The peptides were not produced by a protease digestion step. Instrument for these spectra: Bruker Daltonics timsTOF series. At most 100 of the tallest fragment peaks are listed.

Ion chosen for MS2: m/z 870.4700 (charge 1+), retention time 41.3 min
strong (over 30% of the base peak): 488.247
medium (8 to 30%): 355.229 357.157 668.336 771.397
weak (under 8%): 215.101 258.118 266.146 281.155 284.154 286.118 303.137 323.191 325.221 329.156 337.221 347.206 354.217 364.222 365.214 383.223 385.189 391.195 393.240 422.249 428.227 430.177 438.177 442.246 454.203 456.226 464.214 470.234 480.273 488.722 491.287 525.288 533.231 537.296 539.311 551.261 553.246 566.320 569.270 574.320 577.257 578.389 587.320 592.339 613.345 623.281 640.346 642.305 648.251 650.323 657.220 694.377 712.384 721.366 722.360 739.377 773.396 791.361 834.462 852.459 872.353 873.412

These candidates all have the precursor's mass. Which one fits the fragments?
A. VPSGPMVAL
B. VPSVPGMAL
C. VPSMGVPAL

B.

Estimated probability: 0.99
Marked peaks: 488.247 is y5; 357.157 is int(PGMA); 771.397 is y8; 355.229 is a4; 668.336 is b7; 739.377 is b8; 587.320 is y6; 284.154 is b3; 383.223 is b4; 286.118 is int(PGM); 569.270 is int(PSVPGM); 650.323 is b7-18; 537.296 is b6; 365.214 is b4-18; 852.459 is p-18; 640.346 is a7; 721.366 is b8-18; 385.189 is int(VPGM); 480.273 is b5; 391.195 is y4; 722.360 is b8-18 M+1